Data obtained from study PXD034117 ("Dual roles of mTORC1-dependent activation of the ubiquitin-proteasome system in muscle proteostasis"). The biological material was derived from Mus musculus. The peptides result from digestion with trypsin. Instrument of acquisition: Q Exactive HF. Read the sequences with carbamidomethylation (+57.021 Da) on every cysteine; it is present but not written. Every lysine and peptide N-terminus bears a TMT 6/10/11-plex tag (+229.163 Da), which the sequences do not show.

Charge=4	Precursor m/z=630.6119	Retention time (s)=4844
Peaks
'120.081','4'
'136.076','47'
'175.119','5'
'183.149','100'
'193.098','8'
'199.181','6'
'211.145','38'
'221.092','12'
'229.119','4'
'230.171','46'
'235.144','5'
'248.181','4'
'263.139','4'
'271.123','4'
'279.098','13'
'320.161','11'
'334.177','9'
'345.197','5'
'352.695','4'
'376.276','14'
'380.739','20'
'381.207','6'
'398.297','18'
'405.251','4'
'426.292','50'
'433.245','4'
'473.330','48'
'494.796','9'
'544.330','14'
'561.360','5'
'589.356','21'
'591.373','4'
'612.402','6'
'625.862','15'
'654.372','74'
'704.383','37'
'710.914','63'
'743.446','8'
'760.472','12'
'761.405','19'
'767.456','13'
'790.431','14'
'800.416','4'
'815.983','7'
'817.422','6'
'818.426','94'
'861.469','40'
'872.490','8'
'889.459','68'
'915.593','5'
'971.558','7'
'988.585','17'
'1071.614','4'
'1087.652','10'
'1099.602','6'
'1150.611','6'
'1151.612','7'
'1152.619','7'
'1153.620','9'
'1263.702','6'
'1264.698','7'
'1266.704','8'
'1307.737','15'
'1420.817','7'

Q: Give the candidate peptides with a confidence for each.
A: PVYDGGAPIIGYVVEMRPK
Estimated probability: 99%
Other candidates: -

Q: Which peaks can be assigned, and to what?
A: 136.076 immonium Y, 183.149 PI-28 internal, 193.098 GY-28 internal, 211.145 PI internal, 221.092 GY internal, 229.119 VE internal, 230.171 intact tag, 235.144 VY-28 internal, 263.139 VY internal, 279.098 YD internal, 320.161 GYV internal, 334.177 IGY internal, 376.276 y1, 380.739 y4^2+, 398.297 a2, 426.292 b2, 433.245 IGYV internal, 473.330 y2, 494.796 y6^2+, 544.330 y7^2+, 561.360 a3, 589.356 b3, 612.402 y3-17, 625.862 y8^2+, 654.372 y9^2+, 704.383 b4, 710.914 y10^2+, 743.446 y4-17, 760.472 y4, 761.405 b5, 767.456 y11^2+, 790.431 a6, 800.416 b6-18, 815.983 y12^2+, 818.426 b6, 861.469 a7, 872.490 y5-17, 889.459 b7, 971.558 y6-17, 988.585 y6, 1087.652 y7, 1099.602 b9, 1307.737 y9, 1420.817 y10